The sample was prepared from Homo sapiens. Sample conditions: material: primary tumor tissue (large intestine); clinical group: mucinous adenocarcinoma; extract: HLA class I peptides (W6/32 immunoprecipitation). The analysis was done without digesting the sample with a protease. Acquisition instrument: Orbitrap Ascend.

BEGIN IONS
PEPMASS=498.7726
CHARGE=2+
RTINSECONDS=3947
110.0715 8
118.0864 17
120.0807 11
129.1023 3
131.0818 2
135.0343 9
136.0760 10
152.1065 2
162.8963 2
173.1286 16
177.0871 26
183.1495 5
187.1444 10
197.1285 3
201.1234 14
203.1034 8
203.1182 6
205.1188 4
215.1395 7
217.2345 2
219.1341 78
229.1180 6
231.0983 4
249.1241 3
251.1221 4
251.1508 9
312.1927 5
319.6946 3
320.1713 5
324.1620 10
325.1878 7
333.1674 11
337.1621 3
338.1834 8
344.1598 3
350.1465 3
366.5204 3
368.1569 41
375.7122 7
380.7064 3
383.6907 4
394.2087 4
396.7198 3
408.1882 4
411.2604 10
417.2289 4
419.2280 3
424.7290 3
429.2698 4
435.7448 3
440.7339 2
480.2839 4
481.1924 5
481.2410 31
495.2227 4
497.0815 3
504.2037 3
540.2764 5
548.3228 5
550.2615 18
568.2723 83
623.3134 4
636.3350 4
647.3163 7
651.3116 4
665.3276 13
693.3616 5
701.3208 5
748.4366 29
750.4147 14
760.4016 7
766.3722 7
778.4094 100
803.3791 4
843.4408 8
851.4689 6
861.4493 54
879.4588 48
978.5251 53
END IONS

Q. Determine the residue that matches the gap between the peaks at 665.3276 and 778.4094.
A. Peak-to-peak difference 113.0818; matches leucine or isoleucine (L/I), residue mass 113.0841.

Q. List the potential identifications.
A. TEHLSPLTV (prob. 0.99)

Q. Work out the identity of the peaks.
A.
ion	m/z
Imm-H	110.0715
y1+	118.0864
int(LT-CO)	187.1444
int(LT-H2O)	197.1285
y2-H2O+	201.1234
a2+	203.1034
int(LT)	215.1395
y2+	219.1341
b2+	231.0983
int(HL)	251.1508
int(PLT)	312.1927
int(HLS-H2O)	320.1713
b6-H2O++	324.1620
b6++	333.1674
int(HLS)	338.1834
b3-H2O+	350.1465
b3+	368.1569
b7-H2O++	380.7064
y4-H2O+	411.2604
y4+	429.2698
b4+	481.2410
a5+	540.2764
b5-H2O+	550.2615
b5+	568.2723
b6-H2O+	647.3163
b6+	665.3276
y7-H2O+	748.4366
a7+	750.4147
b7-H2O+	760.4016
b7+	778.4094
a8+	851.4689
b8-H2O+	861.4493
b8+	879.4588

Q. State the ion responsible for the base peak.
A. m/z 778.4094: b7+, the first 7 residues (TEHLSPL), charge 1+.